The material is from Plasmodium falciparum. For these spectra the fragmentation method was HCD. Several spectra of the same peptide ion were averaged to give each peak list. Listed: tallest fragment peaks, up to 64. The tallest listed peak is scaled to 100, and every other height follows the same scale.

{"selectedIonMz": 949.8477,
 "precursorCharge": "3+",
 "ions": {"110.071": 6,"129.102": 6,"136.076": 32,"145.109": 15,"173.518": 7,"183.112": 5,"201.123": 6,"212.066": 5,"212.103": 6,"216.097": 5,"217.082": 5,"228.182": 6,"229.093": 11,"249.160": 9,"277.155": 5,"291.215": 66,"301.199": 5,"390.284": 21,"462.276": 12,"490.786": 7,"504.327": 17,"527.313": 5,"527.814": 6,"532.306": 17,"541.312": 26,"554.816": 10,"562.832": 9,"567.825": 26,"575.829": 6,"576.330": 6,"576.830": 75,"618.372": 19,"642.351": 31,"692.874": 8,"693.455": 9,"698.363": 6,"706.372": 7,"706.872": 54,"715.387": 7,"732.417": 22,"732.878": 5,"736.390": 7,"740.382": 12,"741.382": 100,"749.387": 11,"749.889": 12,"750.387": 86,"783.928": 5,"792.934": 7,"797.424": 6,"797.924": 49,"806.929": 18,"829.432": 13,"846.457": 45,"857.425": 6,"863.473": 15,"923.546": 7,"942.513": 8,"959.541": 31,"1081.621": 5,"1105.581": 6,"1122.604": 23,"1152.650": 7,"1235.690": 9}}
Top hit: [iTRAQ4plex]-IYK[iTRAQ4plex]TEGTAMESLLYLNNNNVK[iTRAQ4plex]
Chance of being right: 99%
Other contenders: none close
Modifications: an iTRAQ 4-plex tag on the N-terminus, an iTRAQ 4-plex tag on K3 and an iTRAQ 4-plex tag on K21; Elemental formula: C118[13C]9H207N30[15N]3O38S; Monoisotopic mass: 2846.5214 Da; Intensity explained: 84%; Cleavages seen: 17 of 20; Source protein: Merozoite surface protein P92 (PF92, Q8ID66); Order not shown by the fragments: I1-K3, T4-E5
Marked peaks:
* 741.38 = b11-H2O²⁺
* 750.39 = b11²⁺
* 576.83 = b8²⁺
* 291.22 = y1
* 706.87 = b10²⁺
* 797.92 = b12-H2O²⁺
* 846.46 = y6
* 136.08 = immonium Y
* 959.54 = y7
* 642.35 = b9²⁺
* 541.31 = b7²⁺
* 567.83 = b8-H2O²⁺
* 1122.60 = y8
* 732.42 = y5
* 390.28 = y2
* 618.37 = y4
* 806.93 = b12²⁺
* 532.31 = b7-H2O²⁺
* 504.33 = y3
* 145.11 = whole tag
* 863.47 = b13²⁺
* 829.43 = y6-NH3
* 462.28 = b5²⁺
* 229.09 = internal NN
* 249.16 = internal LY-CO
* 693.46 = b3
* 1235.69 = y9
* 942.51 = y7-NH3
* 490.79 = b6²⁺
* 1152.65 = b8
* 923.55 = b5
* 715.39 = y5-NH3
* 1105.58 = y8-NH3
* 201.12 = internal SL
* 698.36 = b10-NH3²⁺
* 183.11 = internal SL-H2O
* 1081.62 = b7
* 217.08 = internal ES
* 277.16 = internal LY